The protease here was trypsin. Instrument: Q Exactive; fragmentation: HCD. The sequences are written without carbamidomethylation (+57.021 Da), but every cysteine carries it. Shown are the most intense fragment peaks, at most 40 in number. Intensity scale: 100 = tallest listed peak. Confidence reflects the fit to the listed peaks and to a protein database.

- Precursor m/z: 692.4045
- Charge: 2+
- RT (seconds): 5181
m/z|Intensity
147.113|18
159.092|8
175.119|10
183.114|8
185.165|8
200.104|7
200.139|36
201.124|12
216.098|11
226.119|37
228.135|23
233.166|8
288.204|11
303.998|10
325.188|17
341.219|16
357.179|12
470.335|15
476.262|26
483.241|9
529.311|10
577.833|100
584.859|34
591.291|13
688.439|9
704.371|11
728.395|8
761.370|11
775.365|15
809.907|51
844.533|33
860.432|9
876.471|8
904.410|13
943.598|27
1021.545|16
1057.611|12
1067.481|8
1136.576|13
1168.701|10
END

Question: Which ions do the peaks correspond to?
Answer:
y1 +K: 147.113
y4 +PLI: 470.335
y6 +AF: 688.439
y8 +GV: 844.533
y9 +V: 943.598
y11 +PQ: 1168.701
y11^2: 584.859
b2 +TN: 216.098
GVA internal: 228.135
PQV internal: 325.188

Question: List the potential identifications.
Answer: TNPQVGVAFPLIK (99%)

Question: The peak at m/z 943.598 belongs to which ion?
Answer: Identity of m/z 943.598: y9 - the last 9 residues (VGVAFPLIK), charge 1+.

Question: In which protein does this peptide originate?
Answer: X-ray repair cross-complementing protein 5 (XRCC5, A0AAA9T9H6), residues 401 to 413.